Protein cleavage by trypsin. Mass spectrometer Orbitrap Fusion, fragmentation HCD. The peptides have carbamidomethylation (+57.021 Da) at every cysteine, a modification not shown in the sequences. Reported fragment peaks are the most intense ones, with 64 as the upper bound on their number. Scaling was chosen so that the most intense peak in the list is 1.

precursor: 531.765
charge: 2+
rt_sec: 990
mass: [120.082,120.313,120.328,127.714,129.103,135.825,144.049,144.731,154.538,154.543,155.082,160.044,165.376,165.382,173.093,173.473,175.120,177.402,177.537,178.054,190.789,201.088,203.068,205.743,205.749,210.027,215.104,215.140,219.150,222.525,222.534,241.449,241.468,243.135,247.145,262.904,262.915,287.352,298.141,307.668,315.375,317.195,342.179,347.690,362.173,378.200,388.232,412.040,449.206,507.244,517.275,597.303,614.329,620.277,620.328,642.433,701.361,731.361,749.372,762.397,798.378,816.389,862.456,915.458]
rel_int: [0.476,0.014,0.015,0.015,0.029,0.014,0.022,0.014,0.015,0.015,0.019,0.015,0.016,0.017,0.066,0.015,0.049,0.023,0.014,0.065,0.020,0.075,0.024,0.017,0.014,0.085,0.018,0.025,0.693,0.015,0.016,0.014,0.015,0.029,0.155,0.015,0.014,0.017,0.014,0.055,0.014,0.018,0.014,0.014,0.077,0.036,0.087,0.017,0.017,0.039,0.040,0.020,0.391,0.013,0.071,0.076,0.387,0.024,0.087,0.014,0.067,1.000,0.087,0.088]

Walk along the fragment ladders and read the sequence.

The precursor sits at m/z 531.765 with charge 2+, so the neutral mass is 1061.515 Da.

y series, read from the C-terminus, starting from water plus a proton (19.018):
y1 175.120: +156.102 = R
y3 317.195: +142.075 = possibly A + A
y4 388.232: +71.037 = A
y5 517.275: +129.043 = E
y6 614.329: +97.054 = P
y7 701.361: +87.032 = S
y8 816.389: +115.028 = D
y9 915.458: +99.069 = V
MH+ exceeds the last y ion by 147.06, corresponding to F

The b series goes from the N-terminus, and its starting value is a proton (1.007):
b2 247.145: +246.138 = perhaps F + V (order unknown)
b3 362.173: +115.028 = D
b4 449.206: +87.033 = S

That gives FVDSPEA<gap 142.075>R; these steps do not settle the rest.

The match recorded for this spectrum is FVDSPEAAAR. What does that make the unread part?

The gap of 142.075 is AA, calculated 142.074.
Peptide mass: 1061.514 Da (calculated).

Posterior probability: 99%
Fragment annotation: 120.082 (imm(F)) | 173.093 (int. EA-CO) | 175.120 (y1) | 201.088 (int. EA) | 203.068 (int. DS) | 215.104 (int. VD) | 219.150 (a2) | 247.145 (b2) | 298.141 (int. PEA) | 307.668 (y6^2) | 317.195 (y3) | 342.179 (y7-H2O^2) | 362.173 (b3) | 388.232 (y4) | 449.206 (b4) | 517.275 (y5) | 597.303 (y6-NH3) | 614.329 (y6) | 701.361 (y7) | 798.378 (y8-H2O) | 816.389 (y8) | 915.458 (y9)